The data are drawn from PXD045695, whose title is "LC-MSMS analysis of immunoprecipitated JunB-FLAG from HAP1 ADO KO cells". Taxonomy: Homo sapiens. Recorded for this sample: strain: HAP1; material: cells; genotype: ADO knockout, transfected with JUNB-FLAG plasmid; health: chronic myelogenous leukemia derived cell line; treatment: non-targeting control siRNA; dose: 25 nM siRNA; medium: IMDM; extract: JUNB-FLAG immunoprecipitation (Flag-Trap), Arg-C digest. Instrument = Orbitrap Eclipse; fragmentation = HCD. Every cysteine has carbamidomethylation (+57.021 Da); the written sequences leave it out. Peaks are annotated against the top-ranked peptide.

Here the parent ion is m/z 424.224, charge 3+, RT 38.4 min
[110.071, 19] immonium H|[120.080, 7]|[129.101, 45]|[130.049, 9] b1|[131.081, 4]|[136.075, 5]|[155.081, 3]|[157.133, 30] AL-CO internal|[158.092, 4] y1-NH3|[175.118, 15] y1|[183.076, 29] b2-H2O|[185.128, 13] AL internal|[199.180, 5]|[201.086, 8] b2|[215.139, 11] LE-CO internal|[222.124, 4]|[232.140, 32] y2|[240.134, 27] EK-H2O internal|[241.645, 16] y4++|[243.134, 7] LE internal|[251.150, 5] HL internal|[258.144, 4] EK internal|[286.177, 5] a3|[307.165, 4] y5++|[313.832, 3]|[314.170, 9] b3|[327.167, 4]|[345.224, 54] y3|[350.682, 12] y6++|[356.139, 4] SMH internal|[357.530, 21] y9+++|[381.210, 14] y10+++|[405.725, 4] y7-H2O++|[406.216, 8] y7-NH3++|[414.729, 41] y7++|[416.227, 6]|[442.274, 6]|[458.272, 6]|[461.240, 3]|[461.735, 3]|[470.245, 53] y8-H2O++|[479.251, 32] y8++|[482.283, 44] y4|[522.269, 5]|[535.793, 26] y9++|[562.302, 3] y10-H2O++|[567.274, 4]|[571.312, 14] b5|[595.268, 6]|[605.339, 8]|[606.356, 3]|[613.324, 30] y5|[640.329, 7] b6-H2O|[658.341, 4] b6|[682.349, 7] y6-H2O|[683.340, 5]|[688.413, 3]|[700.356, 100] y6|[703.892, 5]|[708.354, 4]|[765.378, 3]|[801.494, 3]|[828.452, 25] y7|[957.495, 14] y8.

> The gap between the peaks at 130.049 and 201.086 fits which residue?
The step is 71.037; alanine (A) has residue mass 71.037 and matches it.

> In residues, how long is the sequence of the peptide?
Residue count: 11.

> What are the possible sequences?
[Acetyl]-SALEKSMHLGR
Estimated confidence: very high, 99%